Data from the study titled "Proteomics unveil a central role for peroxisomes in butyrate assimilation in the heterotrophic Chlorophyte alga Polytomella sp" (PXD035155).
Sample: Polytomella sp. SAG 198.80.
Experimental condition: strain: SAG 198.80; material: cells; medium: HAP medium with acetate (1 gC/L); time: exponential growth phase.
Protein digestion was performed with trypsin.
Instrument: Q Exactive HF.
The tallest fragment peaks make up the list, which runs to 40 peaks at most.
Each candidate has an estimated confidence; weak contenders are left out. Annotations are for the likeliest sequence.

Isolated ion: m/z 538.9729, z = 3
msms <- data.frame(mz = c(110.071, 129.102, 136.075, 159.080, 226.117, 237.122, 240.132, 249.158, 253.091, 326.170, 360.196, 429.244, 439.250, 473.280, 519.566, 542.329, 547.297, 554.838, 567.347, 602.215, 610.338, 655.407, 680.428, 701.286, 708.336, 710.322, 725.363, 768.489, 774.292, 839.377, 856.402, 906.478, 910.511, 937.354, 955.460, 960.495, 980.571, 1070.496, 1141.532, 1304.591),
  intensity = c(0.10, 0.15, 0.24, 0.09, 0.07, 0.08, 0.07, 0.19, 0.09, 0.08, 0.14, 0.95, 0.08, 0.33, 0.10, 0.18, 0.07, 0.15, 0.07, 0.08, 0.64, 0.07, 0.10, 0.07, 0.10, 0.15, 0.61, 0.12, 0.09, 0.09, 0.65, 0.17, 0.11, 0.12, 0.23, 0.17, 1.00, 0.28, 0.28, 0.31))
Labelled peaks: y4 (429.244), y5 +L (542.329), y6 +L (655.407), y7 +L (768.489), y9 +PD (980.571), y10++ +K (554.838), b8 (960.495), y1-H2O (129.102), b3-H2O (360.196), a2 (249.158), int. PDL (326.170), int. PDLL (439.250), imm. Y (136.075)
Putative peptide: LYTEKPDLLLPQGK
Conf.: 90%
Mods: none | Elemental formula: C75H123N17O22 | Calculated mass: 1613.9029 Da | Mass error: -3.7 ppm | Intensity explained: 41% | Cleavages seen: 6 of 13 | Stretches of unproven order: L1-E4, P6-D7, P11-K14